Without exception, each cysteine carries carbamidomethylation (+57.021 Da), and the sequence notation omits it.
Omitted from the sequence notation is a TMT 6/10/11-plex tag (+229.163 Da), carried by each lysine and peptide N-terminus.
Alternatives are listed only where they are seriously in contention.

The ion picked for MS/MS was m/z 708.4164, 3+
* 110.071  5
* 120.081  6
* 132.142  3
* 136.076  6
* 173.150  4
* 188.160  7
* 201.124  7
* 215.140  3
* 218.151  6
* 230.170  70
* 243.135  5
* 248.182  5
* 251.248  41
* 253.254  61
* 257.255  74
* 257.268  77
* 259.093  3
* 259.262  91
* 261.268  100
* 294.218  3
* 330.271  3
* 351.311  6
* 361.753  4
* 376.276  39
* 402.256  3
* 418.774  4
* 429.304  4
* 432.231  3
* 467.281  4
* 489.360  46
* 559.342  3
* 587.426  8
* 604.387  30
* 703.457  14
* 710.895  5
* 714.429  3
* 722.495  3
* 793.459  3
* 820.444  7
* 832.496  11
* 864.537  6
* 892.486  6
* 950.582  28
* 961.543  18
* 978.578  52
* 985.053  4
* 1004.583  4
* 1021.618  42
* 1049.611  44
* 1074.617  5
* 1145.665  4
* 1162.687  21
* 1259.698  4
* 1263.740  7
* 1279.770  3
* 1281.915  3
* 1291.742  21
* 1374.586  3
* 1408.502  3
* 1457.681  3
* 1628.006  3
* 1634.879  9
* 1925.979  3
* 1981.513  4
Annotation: {"376.276": "y1 +K", "489.360": "y2 +L", "604.387": "y3 +D", "703.457": "y4 +V", "832.496": "y5 +E", "961.543": "y6 +E", "1074.617": "y7 +L", "1145.665": "y8 +A", "1259.698": "y9 +N", "587.426": "b1 +K", "294.218": "b1 2+", "864.537": "b3 +YN", "978.578": "b4 +N", "1049.611": "b5 +A", "1162.687": "b6 +L", "1291.742": "b7 +E", "710.895": "b8 2+ +E", "1634.879": "b10 +VD", "722.495": "a2", "950.582": "a4", "1021.618": "a5", "1263.740": "a7", "136.076": "immonium Y", "230.170": "whole tag"}
Best hit: KYNNALEEVDLK
Confidence in the match: 99%
PTMs: only the fixed ones | Error: +1.5 ppm | Share of listed intensity explained: 46% | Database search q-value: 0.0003 | Species: Mytilus galloprovincialis | Stretches of unproven order: Y2-N3

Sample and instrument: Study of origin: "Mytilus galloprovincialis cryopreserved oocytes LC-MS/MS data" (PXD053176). Species sampled: Mytilus galloprovincialis. Protein extraction, acetone precipitation, TCEP reduction, iodoacetamide alkylation, trypsin digestion, TMT10plex labelling, multiplexing and pre-fractionation into 8 fractions; LC-ESI-MS/MS on an LTQ Orbitrap Elite. Sample conditions: material: oocytes; multiplexed conditions: seawater control, DMSO 1.5 M, ethylene glycol 1.5 M, each cryoprotectant with flash freezing or monitored slow freezing; fraction: 4. The sample was digested using trypsin. The experiment used LTQ Orbitrap Elite as its mass spectrometer.